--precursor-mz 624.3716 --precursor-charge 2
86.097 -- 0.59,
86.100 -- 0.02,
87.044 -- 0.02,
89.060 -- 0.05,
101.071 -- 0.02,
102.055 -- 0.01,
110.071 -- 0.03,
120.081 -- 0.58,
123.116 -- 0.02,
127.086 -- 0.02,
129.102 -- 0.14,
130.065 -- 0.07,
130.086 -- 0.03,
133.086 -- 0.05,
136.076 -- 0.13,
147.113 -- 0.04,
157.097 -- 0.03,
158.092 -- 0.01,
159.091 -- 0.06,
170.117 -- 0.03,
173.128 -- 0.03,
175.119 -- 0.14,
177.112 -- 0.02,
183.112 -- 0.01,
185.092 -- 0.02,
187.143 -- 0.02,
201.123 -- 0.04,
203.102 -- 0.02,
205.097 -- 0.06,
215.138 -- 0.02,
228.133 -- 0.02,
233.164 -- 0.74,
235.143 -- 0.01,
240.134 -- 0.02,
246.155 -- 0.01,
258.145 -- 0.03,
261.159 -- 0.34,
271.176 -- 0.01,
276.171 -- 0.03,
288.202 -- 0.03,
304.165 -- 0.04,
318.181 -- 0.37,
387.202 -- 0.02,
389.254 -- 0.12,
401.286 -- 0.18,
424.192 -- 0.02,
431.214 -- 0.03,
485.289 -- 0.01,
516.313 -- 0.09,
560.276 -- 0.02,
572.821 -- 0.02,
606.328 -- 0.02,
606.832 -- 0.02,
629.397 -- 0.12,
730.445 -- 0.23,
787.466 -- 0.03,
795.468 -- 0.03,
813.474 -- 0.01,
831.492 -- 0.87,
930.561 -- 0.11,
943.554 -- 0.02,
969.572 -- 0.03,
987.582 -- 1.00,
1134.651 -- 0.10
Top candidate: LFGVTTLDIIR
Conf.: very strong, 99%
Mods: none
Calculated monoisotopic mass: 1246.7285 Da
Precursor error: +0.1 ppm
Backbone bonds with an ion: 10 of 10
Stretches of unproven order: none
Peak labels:
175.119,y1
288.202,y2
401.286,y3
516.313,y4
629.397,y5
730.445,y6
831.492,y7
930.561,y8
987.582,y9
1134.651,y10
261.159,b2
318.181,b3
158.092,y1-17
271.176,y2-17
813.474,y7-18
969.572,y9-18
485.289,y9-18^2
233.164,a2
129.102,int GV-28
157.097,int GV
173.128,int VT-28
183.112,int VT-18
185.092,int TT-18
187.143,int TL-28
201.123,int VT
203.102,int TT
205.097,int FG
215.138,int TL
240.134,int GVT-18
258.145,int GVT
304.165,int FGV
431.214,int TTLD
86.097,imm L/I
120.081,imm F

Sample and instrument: Digest: trypsin. Measured on Q Exactive HF (HCD).